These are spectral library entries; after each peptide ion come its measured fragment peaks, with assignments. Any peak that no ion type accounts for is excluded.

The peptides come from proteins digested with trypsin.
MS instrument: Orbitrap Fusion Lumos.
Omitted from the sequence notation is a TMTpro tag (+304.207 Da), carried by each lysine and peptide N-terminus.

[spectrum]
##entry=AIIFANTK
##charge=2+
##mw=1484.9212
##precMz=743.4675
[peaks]
305.214;27 whole tag
348.256;15 a1
376.251;98 b1
451.319;74 y1
461.339;15 a2
489.335;100 b2
552.367;27 y2
574.424;7 a3
602.418;76 b3
666.408;37 y3
734.956;11 prec-NH3 2+
737.446;47 y4
749.487;47 b4
820.523;36 b5
884.514;56 y5
934.567;20 b6
997.597;35 y6
1035.620;18 b7
1110.676;27 y7
Estimated confidence: high